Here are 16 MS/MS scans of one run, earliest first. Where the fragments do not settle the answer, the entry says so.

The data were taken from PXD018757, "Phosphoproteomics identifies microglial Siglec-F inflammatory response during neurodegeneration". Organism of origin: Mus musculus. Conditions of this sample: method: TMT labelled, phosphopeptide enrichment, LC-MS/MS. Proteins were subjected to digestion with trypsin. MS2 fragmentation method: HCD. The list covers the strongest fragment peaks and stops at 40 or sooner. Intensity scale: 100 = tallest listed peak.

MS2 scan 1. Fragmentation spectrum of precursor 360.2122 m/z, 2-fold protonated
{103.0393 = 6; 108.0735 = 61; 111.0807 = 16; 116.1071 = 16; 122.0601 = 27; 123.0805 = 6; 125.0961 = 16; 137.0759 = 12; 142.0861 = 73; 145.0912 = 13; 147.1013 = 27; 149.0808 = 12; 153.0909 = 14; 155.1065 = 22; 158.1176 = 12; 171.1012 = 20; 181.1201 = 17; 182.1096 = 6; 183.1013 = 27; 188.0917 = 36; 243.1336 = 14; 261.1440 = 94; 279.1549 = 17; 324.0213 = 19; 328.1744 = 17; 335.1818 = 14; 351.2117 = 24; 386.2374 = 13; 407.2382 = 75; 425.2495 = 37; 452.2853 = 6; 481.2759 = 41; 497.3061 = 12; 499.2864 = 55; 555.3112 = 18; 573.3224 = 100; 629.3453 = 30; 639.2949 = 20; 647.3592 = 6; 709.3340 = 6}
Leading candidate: unknown

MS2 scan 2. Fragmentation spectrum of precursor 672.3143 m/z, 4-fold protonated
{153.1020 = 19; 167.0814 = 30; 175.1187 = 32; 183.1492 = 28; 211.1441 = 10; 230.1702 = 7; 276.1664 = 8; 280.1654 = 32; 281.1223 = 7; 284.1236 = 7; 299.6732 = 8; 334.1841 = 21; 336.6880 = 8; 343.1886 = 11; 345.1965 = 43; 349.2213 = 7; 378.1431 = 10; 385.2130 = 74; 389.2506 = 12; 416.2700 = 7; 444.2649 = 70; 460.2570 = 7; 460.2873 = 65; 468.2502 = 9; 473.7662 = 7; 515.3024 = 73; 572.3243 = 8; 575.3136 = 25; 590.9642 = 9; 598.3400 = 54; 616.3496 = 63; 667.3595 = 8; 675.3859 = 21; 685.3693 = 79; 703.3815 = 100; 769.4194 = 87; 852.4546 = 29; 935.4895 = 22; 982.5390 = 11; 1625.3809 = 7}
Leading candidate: (+229.16)-DVATSPIS(+79.97)PTENNTT(+79.97)PPDALTR (0.75); or (+229.16)-DVATSPISPT(+79.97)ENNTT(+79.97)PPDALTR (0.05)
Fragment assignments (first sequence):
| m/z | ion |
|---|---|
| 703.38 | b5 |
| 769.42 | y7 |
| 685.37 | b5-H2O |
| 385.21 | y7(2+) |
| 515.30 | b3 |
| 444.26 | b2 |
| 460.29 | y4 |
| 616.35 | b4 |
| 598.34 | b4-H2O |
| 345.20 | b1 |
| 175.12 | y1 |
| 852.45 | y8-H3PO4 |
| 183.15 | internal PI-CO |
| 575.31 | y5 |
| 675.39 | a5 |
| 389.25 | y3 |
| 982.54 | b8-H3PO4 |
| 211.14 | internal PI |
| 378.14 | internal PIS(+79.97) |
| 276.17 | y2 |
| 336.69 | y6(2+) |
| 230.17 | intact tag |
| 416.27 | a2 |
| 284.12 | internal PDA |

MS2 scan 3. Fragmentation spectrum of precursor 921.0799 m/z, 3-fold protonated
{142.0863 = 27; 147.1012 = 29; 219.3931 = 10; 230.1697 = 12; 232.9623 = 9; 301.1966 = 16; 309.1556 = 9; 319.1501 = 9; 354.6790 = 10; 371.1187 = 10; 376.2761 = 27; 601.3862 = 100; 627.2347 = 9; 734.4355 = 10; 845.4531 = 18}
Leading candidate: (+42.01)-VYEAS(+79.97)EET(+79.97)VIEEEHVTLPQK(+229.16) (0.15); or (+42.01)-VYEAS(+79.97)EETVIEEEHVT(+79.97)LPQK(+229.16) (0.15); or (+42.01)-VYEASEET(+79.97)VIEEEHVT(+79.97)LPQK(+229.16) (0.10); or (+42.01)-VY(+79.97)EAS(+79.97)EETVIEEEHVTLPQK(+229.16) (0.10)
Fragment assignments (first sequence):
| m/z | ion |
|---|---|
| 601.39 | y3 |
| 142.09 | b1 |
| 376.28 | y1 |
| 301.20 | y3(2+) |
| 230.17 | intact tag |

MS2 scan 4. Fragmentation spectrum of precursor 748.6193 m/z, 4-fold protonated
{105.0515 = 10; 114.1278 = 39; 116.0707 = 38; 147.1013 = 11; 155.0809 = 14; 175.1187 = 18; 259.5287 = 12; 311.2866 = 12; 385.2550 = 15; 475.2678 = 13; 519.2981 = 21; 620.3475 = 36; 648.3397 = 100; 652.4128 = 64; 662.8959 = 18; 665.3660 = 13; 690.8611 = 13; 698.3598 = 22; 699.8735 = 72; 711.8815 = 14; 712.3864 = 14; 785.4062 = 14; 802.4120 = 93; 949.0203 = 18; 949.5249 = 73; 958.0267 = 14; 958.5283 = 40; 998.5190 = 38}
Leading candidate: (+229.16)-STTEPGPPGYSVS(+79.97)PPVPGRS(+79.97)PGLPIR (0.70); or (+229.16)-STTEPGPPGYS(+79.97)VSPPVPGRS(+79.97)PGLPIR (0.10); or (+229.16)-STTEPGPPGY(+79.97)SVSPPVPGRS(+79.97)PGLPIR (0.10)
Fragment assignments (first sequence):
| m/z | ion |
|---|---|
| 648.34 | b4 |
| 802.41 | b6 |
| 652.41 | y6 |
| 620.35 | a4 |
| 519.30 | b3 |
| 662.90 | y13-H3PO4(2+) |
| 175.12 | y1 |
| 385.26 | y3 |
| 712.39 | y13(2+) iso1 |
| 711.88 | y13(2+) |

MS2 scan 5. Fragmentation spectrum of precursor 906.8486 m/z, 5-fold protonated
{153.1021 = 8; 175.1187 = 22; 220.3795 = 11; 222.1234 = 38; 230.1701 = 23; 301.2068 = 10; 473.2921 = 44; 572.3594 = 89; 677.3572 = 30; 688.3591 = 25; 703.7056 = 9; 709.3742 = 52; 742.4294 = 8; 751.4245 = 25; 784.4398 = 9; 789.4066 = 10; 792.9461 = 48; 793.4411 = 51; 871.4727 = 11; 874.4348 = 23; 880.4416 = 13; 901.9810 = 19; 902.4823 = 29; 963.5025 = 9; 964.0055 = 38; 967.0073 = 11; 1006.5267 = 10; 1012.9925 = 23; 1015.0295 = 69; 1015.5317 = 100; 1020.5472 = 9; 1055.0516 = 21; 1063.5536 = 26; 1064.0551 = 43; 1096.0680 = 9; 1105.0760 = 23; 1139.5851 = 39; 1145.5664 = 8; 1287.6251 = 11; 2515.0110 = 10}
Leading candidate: (+229.16)-ATAVPDSLC(+57.02)K(+229.16)T(+79.97)PEDIST(+79.97)PPEGTK(+229.16)PC(+57.02)LQTPVTSER (0.80)
Fragment assignments:
| m/z | ion |
|---|---|
| 1015.53 | y16(2+) iso1 |
| 572.36 | b4 |
| 1015.03 | y16(2+) |
| 709.37 | y17(3+) |
| 793.44 | b11-H3PO4(2+) iso1 |
| 792.95 | b11-H3PO4(2+) |
| 473.29 | b3 |
| 1064.06 | y17(2+) iso1 |
| 902.48 | y14(2+) iso1 |
| 1063.55 | y17(2+) |
| 688.36 | y6 |
| 751.42 | b10(2+) |
| 1105.08 | y18-H3PO4(2+) |
| 230.17 | intact tag |
| 175.12 | y1 |
| 1055.05 | y17-NH3(2+) |
| 901.98 | y14(2+) |
| 871.47 | b7 |
| 1287.63 | y11 |
| 1006.53 | y16-NH3(2+) |
| 301.21 | b1 |
| 789.41 | y7 |
| 784.44 | b6 |
| 963.50 | b14-H3PO4(2+) |
| 742.43 | internal PEGTK(+229.16) |

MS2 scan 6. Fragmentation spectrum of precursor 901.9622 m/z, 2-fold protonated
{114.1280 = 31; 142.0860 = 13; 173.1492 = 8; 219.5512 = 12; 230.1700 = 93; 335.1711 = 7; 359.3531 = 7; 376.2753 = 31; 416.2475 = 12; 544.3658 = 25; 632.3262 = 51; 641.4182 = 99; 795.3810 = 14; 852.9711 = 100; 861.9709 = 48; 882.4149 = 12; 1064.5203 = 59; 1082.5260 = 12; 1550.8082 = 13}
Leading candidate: (+229.16)-WTDYSLS(+79.97)PPAK(+229.16) (0.98)
Calculated monoisotopic mass: 1801.9057 Da
Order not shown by the fragments: T2-D3, L6-S7, P9-A10
Fragment assignments:
| m/z | ion |
|---|---|
| 852.97 | precursor-H3PO4(2+) |
| 641.42 | y4 |
| 230.17 | intact tag |
| 1064.52 | b7-H3PO4 |
| 632.33 | b3 |
| 376.28 | y1 |
| 544.37 | y3 |
| 795.38 | b4 |
| 416.25 | b1 |
| 882.41 | b5 |

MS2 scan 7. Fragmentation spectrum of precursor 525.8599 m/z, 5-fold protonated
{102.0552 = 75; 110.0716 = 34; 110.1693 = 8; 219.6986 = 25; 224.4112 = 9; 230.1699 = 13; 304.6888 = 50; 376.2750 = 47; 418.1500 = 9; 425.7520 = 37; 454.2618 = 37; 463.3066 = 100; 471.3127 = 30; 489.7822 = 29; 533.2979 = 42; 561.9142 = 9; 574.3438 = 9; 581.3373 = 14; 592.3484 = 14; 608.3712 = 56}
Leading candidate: (+229.16)-QLHIEGASLELS(+79.97)DDDTESK(+229.16) (0.60); or (+229.16)-QLHIEGASLELSDDDT(+79.97)ESK(+229.16) (0.30); or (+229.16)-QLHIEGAS(+79.97)LELSDDDTESK(+229.16) (0.05)
Fragment assignments (first sequence):
| m/z | ion |
|---|---|
| 463.31 | y2 |
| 102.06 | imm(E) |
| 608.37 | b3 |
| 304.69 | b3(2+) |
| 376.28 | y1 |
| 533.30 | b8(2+) |
| 454.26 | b6(2+) |
| 425.75 | b5(2+) |
| 110.07 | imm(H) |
| 471.31 | b2 |
| 489.78 | b7(2+) |
| 592.35 | y3 |
| 230.17 | intact tag |
| 574.34 | y3-H2O |

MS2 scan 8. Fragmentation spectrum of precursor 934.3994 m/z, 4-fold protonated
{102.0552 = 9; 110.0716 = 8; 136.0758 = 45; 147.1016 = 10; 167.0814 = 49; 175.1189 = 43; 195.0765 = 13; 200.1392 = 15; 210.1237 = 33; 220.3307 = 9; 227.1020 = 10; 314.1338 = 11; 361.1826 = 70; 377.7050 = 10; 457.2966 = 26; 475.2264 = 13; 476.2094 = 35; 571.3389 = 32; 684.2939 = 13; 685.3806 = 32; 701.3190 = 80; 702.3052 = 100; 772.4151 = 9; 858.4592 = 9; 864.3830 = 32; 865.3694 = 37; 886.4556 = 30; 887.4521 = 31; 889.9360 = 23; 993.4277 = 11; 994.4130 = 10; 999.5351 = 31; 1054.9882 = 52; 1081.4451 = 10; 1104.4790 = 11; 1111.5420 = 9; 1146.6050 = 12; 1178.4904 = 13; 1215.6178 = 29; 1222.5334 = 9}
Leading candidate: (+229.16)-NLNNSNLFS(+79.97)PVNHDSEDLAS(+79.97)PSEYPENGER (0.55); or (+229.16)-NLNNSNLFS(+79.97)PVNHDSEDLASPS(+79.97)EYPENGER (0.25); or (+229.16)-NLNNSNLFSPVNHDS(+79.97)EDLAS(+79.97)PSEYPENGER (0.10)
Fragment assignments (first sequence):
| m/z | ion |
|---|---|
| 701.32 | y6 |
| 361.18 | y3 |
| 1054.99 | b17-H3PO4(2+) |
| 136.08 | imm(Y) |
| 175.12 | y1 |
| 864.38 | y7 |
| 571.34 | b3 |
| 685.38 | b4 |
| 999.54 | b7 |
| 887.45 | b6 iso1 |
| 886.46 | b6 |
| 1215.62 | b9-H3PO4 |
| 457.30 | b2 |
| 475.23 | y4 |
| 684.29 | y6-NH3 |
| 1146.61 | b8 |
| 993.43 | y8 |
| 314.13 | internal PSE |
| 227.10 | internal PE |
| 772.42 | b5 |
| 102.06 | imm(E) |
| 1111.54 | b18-H3PO4(2+) |
| 858.46 | a6 |
| 110.07 | imm(H) |

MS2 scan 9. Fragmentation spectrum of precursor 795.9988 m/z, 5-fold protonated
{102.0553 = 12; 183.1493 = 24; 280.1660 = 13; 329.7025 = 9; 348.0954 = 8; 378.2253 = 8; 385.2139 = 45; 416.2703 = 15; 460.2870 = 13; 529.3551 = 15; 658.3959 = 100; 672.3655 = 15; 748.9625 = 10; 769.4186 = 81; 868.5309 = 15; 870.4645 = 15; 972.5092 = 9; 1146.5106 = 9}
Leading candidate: (+229.16)-SVIEPLPVT(+79.97)PTRDVATS(+79.97)PISPTENNTTPPDALTR (0.15); or (+229.16)-SVIEPLPVT(+79.97)PTRDVATSPIS(+79.97)PTENNTTPPDALTR (0.10); or (+229.16)-SVIEPLPVTPTRDVATS(+79.97)PIS(+79.97)PTENNTTPPDALTR (0.10)
Fragment assignments (first sequence):
| m/z | ion |
|---|---|
| 658.40 | b4 |
| 769.42 | y7 |
| 385.21 | y7(2+) |
| 672.37 | y6 |
| 868.53 | b6 |
| 870.46 | y8 |
| 416.27 | b2 |
| 529.36 | b3 |
| 460.29 | y4 |
| 102.06 | imm(E) |

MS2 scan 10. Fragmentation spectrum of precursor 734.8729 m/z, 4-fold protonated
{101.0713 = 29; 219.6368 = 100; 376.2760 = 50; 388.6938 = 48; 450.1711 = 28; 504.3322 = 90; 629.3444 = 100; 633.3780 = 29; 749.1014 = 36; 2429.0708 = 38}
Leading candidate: (+229.16)-AAEQM(+15.99)S(+79.97)TLPIDAPSPLENLEQK(+229.16) (0.35); or (+229.16)-AAEQM(+15.99)ST(+79.97)LPIDAPSPLENLEQK(+229.16) (0.15); or (+229.16)-AAEQM(+15.99)STLPIDAPS(+79.97)PLENLEQK(+229.16) (0.10)
Fragment assignments (first sequence):
| m/z | ion |
|---|---|
| 629.34 | b4 |
| 504.33 | y2 |
| 376.28 | y1 |
| 101.07 | imm(Q) |
| 633.38 | y3 |

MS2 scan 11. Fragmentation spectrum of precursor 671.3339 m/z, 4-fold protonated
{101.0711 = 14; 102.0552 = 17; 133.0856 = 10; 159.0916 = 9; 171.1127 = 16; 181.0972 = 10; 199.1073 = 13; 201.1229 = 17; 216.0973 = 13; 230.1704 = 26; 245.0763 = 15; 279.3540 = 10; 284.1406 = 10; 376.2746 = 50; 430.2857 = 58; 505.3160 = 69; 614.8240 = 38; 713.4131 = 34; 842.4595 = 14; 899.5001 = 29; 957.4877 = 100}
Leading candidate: (+229.16)-LSPWEDLSQAPTMDS(+79.97)PLEK(+229.16) (0.85)
Calculated monoisotopic mass: 2681.3065 Da
Order not shown by the fragments: L1-S2, P3-W4, L7-L17
Fragment assignments:
| m/z | ion |
|---|---|
| 957.49 | b6 |
| 505.32 | y2 |
| 430.29 | b2 |
| 376.27 | y1 |
| 614.82 | y9-H3PO4(2+) |
| 713.41 | b4 |
| 899.50 | y6-H3PO4 |
| 230.17 | intact tag |
| 201.12 | internal LS |
| 102.06 | imm(E) |
| 171.11 | internal PT-CO |
| 245.08 | internal ED |
| 101.07 | imm(Q) |
| 842.46 | b5 |
| 199.11 | internal PT |
| 216.10 | internal SQ |
| 181.10 | internal PT-H2O |
| 284.14 | internal PW |
| 159.09 | imm(W) |

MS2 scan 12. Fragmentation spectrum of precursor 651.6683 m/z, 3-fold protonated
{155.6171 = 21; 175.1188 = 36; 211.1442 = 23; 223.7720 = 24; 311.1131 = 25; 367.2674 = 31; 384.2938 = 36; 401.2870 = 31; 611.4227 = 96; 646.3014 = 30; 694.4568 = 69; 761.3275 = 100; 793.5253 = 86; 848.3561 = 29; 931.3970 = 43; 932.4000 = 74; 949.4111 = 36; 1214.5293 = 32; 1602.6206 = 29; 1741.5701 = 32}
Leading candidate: (+229.16)-WDDDSTIVT(+79.97)PIILR (0.99)
Calculated monoisotopic mass: 1951.9859 Da
Order not shown by the fragments: W1-D3, I7-T9, P10-I11
Fragment assignments:
| m/z | ion |
|---|---|
| 761.33 | b4 |
| 611.42 | y5 |
| 793.53 | y7-H3PO4 |
| 694.46 | y6-H3PO4 |
| 931.40 | b6-H2O |
| 949.41 | b6 |
| 175.12 | y1 |
| 401.29 | y3 |
| 646.30 | b3 |
| 848.36 | b5 |
| 211.14 | internal PI |

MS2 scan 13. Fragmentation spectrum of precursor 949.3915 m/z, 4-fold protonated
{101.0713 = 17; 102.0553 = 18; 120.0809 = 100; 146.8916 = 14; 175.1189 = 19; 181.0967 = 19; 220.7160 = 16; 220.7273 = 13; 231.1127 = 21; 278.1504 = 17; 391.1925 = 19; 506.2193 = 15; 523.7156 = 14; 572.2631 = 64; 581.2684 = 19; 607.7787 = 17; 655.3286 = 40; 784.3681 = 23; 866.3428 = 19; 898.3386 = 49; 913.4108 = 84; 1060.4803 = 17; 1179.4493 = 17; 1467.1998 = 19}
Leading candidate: (+229.16)-YFDEEFTAQMITIT(+79.97)PPDQDDSM(+15.99)EC(+57.02)VDSER (0.50); or (+229.16)-YFDEEFT(+79.97)AQMITITPPDQDDSM(+15.99)EC(+57.02)VDSER (0.20); or (+229.16)-YFDEEFTAQMIT(+79.97)ITPPDQDDSM(+15.99)EC(+57.02)VDSER (0.15)
Fragment assignments (first sequence):
| m/z | ion |
|---|---|
| 120.08 | imm(F) |
| 913.41 | b5 |
| 898.34 | y15(2+) |
| 655.33 | b3 |
| 784.37 | b4 |
| 866.34 | y15-CH4SO(2+) |
| 391.19 | y3 |
| 175.12 | y1 |
| 102.06 | imm(E) |
| 1179.45 | y10-CH4SO |
| 1060.48 | b6 |
| 101.07 | imm(Q) |
| 506.22 | y4 |

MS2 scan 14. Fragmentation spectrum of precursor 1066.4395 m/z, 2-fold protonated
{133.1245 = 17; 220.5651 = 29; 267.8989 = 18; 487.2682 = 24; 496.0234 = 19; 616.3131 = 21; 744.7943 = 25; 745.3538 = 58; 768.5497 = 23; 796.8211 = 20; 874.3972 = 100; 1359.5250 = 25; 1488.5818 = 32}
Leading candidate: (+229.16)-QEEEEWT(+79.97)DDDLVDSL (0.85); or (+229.16)-QEEEEWTDDDLVDS(+79.97)L (0.05)
Calculated monoisotopic mass: 2130.8721 Da
Order not shown by the fragments: Q1-E2, W6-L15
Fragment assignments (first sequence):
| m/z | ion |
|---|---|
| 874.40 | b5 |
| 745.35 | b4 |
| 1488.58 | b10-H3PO4 |
| 487.27 | b2 |
| 616.31 | b3 |

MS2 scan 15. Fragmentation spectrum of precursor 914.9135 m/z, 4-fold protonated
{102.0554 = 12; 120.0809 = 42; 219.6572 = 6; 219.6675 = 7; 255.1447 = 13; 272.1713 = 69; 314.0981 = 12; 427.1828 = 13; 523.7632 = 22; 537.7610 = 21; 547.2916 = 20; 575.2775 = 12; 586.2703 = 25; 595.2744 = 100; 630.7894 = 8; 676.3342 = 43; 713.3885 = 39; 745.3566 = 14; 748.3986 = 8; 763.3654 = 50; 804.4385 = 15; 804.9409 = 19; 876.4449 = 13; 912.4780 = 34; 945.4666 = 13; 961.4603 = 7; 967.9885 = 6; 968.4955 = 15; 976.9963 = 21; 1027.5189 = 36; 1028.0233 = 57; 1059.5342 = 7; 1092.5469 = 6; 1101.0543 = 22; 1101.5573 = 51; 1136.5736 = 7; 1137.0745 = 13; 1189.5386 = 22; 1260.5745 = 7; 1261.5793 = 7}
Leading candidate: (+229.16)-STEESLS(+79.97)EDAFTESELS(+79.97)PIREELLSSEPR (0.98)
Calculated monoisotopic mass: 3655.6270 Da
Order not shown by the fragments: S1-E3, S7-E13, S14-S17, P18-R20, E21-L24, S25-E27, P28-R29
Fragment assignments:
| m/z | ion |
|---|---|
| 272.17 | y2 |
| 1028.02 | y18-H3PO4(2+) iso1 |
| 1101.56 | y19-H3PO4(2+) iso1 |
| 763.37 | b5 |
| 676.33 | b4 |
| 120.08 | imm(F) |
| 713.39 | y12(2+) |
| 1027.52 | y18-H3PO4(2+) |
| 912.48 | y8-H2O |
| 1101.05 | y19-H3PO4(2+) |
| 1189.54 | b9-H3PO4 |
| 977.00 | y17-H3PO4(2+) |
| 547.29 | b3 |
| 804.94 | y14-H3PO4(2+) iso1 |
| 804.44 | y14-H3PO4(2+) |
| 745.36 | b5-H2O |
| 255.14 | y2-NH3 |
| 945.47 | b7-H3PO4 |
| 1137.07 | y20-H3PO4(2+) iso1 |
| 876.44 | b6 |
| 102.06 | imm(E) |
| 575.28 | y5 |
| 1261.58 | b10-H3PO4 iso1 |
| 1136.57 | y20-H3PO4(2+) |
| 1260.57 | b10-H3PO4 |
| 961.46 | y16(2+) |
| 1059.53 | y9 |

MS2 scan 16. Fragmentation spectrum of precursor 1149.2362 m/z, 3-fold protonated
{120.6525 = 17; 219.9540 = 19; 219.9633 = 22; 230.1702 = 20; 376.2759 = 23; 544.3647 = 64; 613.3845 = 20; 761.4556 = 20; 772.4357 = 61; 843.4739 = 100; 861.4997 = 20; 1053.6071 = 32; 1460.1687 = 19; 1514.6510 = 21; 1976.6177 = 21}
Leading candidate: (+229.16)-SLVQDAPLSDC(+57.02)TETIEGLAEQTFS(+79.97)PAK(+229.16) (0.90)
Calculated monoisotopic mass: 3444.6777 Da
Order not shown by the fragments: S1-D5, P7-L8, S9-S24, P25-A26
Fragment assignments:
| m/z | ion |
|---|---|
| 843.47 | b6 |
| 544.36 | y3 |
| 772.44 | b5 |
| 1053.61 | b8 |
| 376.28 | y1 |
| 861.50 | y6-H3PO4 |
| 230.17 | intact tag |
| 613.38 | y4-H3PO4 |